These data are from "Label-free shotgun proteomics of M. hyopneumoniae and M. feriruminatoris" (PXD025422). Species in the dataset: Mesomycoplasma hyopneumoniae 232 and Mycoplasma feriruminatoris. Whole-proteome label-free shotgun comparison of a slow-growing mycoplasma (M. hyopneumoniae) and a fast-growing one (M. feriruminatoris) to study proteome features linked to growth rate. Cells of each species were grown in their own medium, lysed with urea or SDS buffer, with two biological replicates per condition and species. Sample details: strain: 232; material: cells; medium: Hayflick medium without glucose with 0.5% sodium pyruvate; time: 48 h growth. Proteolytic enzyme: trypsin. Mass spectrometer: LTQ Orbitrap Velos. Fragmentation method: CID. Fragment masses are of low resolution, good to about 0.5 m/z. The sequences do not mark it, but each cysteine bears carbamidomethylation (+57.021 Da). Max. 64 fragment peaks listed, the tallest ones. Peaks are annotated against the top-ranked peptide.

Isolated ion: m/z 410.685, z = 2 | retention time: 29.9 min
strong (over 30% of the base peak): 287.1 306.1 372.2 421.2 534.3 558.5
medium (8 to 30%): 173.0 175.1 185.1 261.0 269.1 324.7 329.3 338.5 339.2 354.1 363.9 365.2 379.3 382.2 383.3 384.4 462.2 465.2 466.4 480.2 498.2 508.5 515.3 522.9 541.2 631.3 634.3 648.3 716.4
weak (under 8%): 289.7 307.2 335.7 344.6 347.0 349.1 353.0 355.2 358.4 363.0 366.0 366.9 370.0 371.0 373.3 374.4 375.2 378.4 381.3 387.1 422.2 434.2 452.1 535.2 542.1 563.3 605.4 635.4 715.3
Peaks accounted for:
173.0	b2
175.1	y1
269.1	b3-H2O
287.1	b3
306.1	y2
324.7	y5^2
382.2	b4-H2O
421.2	y3
422.2	y3 M+1
498.2	b5-NH3
515.3	b5
534.3	y4
535.2	y4 M+1
631.3	y5-NH3
648.3	y5
ID: DGNLDMR - 99%
Modified residues: none
Share of listed intensity explained: 47%
Bonds covered: 5 of 6
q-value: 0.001
Species: Mesomycoplasma hyopneumoniae
Neutral mass: 819.355 Da
Residues the ladder does not order: D1-G2